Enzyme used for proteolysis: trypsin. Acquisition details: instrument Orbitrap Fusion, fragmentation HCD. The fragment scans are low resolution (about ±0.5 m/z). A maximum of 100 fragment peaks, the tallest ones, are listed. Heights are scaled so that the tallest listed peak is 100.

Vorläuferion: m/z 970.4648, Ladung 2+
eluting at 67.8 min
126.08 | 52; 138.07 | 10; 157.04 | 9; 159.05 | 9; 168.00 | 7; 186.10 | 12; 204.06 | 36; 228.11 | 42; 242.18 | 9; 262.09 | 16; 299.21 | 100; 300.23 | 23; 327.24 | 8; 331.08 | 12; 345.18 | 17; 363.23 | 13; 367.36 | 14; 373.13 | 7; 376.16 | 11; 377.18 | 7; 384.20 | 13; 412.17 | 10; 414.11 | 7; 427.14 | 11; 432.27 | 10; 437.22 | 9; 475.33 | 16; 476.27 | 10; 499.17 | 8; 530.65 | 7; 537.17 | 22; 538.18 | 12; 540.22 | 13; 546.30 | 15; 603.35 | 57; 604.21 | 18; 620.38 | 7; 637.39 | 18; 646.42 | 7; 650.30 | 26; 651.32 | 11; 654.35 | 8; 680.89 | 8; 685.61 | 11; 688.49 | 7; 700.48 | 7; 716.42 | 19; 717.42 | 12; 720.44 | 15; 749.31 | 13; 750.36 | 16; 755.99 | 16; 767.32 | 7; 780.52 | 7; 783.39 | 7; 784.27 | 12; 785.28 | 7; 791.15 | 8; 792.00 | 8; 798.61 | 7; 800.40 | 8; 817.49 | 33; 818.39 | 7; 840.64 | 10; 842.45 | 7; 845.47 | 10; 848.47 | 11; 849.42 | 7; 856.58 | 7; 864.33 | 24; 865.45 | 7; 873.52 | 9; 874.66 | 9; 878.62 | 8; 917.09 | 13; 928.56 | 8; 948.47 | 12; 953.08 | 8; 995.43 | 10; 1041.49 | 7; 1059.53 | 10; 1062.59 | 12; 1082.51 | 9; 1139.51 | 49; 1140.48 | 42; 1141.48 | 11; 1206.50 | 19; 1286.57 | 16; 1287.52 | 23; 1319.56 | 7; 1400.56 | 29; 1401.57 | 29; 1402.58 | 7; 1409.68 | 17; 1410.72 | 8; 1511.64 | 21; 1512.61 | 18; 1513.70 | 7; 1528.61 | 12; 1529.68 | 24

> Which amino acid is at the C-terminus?
The residue is lysine (K).

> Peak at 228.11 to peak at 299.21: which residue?
Spacing 71.10 -> alanine (A), residue mass 71.04.

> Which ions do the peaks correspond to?
| m/z | ion |
|---|---|
| 262.09 | y2 |
| 363.23 | y3 |
| 537.17 | y4 |
| 650.30 | y5 |
| 749.31 | y6 |
| 864.33 | y7 |
| 995.43 | y8 |
| 1082.51 | y9 |
| 1139.51 | y10 |
| 1286.57 | y11 |
| 1400.56 | y12 |
| 1528.61 | y13 |
| 228.11 | b2 |
| 299.21 | b3 |
| 412.17 | b4 |
| 540.22 | b5 |
| 654.35 | b6 |
| 345.18 | y3-H2O |
| 1511.64 | y13-NH3 |
| 637.39 | b6-NH3 |
| 783.39 | b7-H2O |
| 784.27 | b7-NH3 |
| 928.56 | b9-NH3 |
| 1059.53 | b10-NH3 |
| 384.20 | a4 |
| 651.32 | y5 iso1 |
| 785.28 | b7-NH3 iso1 |
| 865.45 | y7 iso1 |
| 1140.48 | y10 iso1 |
| 1401.57 | y12 iso1 |
| 1512.61 | y13-NH3 iso1 |

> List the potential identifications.
1. LNAIQNFGSMDVLC(pam)TDK | 90%